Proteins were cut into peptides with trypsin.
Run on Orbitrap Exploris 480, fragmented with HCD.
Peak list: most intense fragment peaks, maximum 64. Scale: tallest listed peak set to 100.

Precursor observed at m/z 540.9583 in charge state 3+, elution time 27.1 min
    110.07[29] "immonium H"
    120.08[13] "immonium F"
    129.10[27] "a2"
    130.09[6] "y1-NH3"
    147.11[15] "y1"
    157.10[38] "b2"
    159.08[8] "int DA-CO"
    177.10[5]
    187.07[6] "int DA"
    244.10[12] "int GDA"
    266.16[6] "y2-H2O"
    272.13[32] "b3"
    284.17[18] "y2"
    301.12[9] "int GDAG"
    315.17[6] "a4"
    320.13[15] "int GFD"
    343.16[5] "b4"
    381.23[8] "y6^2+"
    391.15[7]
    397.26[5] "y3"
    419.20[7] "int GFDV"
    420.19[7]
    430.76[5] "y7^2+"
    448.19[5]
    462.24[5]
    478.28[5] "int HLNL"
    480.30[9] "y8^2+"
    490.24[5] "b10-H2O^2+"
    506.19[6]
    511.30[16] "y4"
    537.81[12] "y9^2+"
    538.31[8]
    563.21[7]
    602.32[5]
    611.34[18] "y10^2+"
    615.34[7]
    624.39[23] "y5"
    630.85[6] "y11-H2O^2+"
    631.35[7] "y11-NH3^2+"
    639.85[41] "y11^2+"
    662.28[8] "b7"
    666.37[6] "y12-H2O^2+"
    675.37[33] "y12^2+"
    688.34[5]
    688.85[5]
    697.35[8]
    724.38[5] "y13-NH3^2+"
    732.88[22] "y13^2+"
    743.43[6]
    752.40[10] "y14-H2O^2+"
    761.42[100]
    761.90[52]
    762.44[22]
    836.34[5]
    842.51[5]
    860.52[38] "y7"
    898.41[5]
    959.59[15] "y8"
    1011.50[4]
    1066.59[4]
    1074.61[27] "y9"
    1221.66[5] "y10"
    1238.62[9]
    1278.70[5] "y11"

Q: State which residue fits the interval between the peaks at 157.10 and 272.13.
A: The interval measures 115.03 and matches aspartate (D), residue mass 115.03.

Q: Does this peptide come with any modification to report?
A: No, there is none to report.

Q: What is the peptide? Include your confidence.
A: VGDAGFDVVHLNLHK (confidence 99%)

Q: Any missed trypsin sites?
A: Missed cleavages: none.